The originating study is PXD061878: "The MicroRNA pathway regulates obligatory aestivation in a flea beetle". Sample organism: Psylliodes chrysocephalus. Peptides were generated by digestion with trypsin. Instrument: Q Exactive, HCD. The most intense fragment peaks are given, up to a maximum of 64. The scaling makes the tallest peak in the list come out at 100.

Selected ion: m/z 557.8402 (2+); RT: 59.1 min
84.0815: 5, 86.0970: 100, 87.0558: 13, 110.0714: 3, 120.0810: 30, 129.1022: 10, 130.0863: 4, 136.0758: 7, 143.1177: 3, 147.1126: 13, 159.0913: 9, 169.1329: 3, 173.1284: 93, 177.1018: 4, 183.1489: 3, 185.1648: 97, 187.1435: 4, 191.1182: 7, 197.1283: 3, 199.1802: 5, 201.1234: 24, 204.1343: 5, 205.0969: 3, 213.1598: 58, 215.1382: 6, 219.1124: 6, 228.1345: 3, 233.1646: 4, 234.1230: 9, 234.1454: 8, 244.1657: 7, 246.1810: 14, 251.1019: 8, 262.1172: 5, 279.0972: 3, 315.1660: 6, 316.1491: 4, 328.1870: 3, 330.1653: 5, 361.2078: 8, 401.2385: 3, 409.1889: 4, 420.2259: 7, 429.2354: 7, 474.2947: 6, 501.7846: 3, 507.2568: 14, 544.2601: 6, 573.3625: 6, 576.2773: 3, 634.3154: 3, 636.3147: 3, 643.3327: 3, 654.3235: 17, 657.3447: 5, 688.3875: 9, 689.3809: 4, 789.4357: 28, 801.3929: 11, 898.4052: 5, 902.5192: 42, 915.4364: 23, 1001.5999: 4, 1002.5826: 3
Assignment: IVITDVLDVK
Estimated confidence: 0.99
Mods: none
Theoretical neutral mass: 1113.6645 Da
Cleavages seen: 8 of 9
Neutral mass: 1113.666 Da
Order not shown by the fragments: I1-V2
Explained peaks: {"y1": 147.1126, "y2": 246.1810, "y3": 361.2078, "y4": 474.2947, "y5": 573.3625, "y6": 688.3875, "y7": 789.4357, "y8": 902.5192, "b2": 213.1598, "y1-H2O": 129.1022, "y1-NH3": 130.0863, "a2": 185.1648, "int IT-CO": 187.1435, "int IT-H2O": 197.1283, "int IT": 215.1382, "int TDV": 316.1491, "int DVL": 328.1870, "int ITD": 330.1653, "int VITD": 429.2354, "imm(K-NH3)": 84.0815, "imm(L/I)": 86.0970}
Likely interfering peptide: SLNFFSWSK (2+), giving b2 201.1234, y2 234.1454, b3 315.1660, y3 420.2259, y4 507.2568, y5 654.3235, y6 801.3929, y7 915.4364